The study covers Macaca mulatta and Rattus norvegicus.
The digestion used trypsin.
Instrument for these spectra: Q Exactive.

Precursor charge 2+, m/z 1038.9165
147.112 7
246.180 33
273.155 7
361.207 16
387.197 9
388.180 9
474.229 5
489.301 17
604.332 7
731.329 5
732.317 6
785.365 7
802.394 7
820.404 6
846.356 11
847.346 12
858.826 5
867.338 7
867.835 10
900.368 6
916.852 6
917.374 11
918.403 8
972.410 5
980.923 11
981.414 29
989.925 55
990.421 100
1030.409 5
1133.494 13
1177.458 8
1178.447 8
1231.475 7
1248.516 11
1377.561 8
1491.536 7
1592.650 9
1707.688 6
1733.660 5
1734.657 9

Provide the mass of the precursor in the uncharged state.
First m/z − 1.00728, then × 2: 2075.818 Da.

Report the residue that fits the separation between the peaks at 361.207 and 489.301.
The gap equals 128.094 and corresponds to lysine (K), which has a residue mass of 128.095.

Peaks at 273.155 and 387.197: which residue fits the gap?
The peaks are 114.042 apart, matching asparagine (N) with residue mass 114.043.

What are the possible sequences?
SGKNSQEDSEDS[Phospho]EDKDVK
Confidence in the match: 0.95

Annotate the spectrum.
y1 at 147.112 | y2 at 246.180 | b3 at 273.155 | y3 at 361.207 | b4 at 387.197 | b5 at 474.229 | y4 at 489.301 | y5 at 604.332 | b7 at 731.329 | y7-H3PO4 at 802.394 | b8 at 846.356 | b16-H3PO4^2 at 867.338 | b16-H3PO4^2 isotope at 867.835 | y7 at 900.368 | parent-H3PO4^2 at 989.925 | parent-H3PO4^2 isotope at 990.421 | parent-NH3^2 at 1030.409 | y10-H3PO4 at 1133.494 | b11 at 1177.458 | y10 at 1231.475 | y11-H3PO4 at 1248.516 | y12-H3PO4 at 1377.561 | y14-H3PO4 at 1592.650 | b16-H3PO4 at 1733.660 | b16-H3PO4 isotope at 1734.657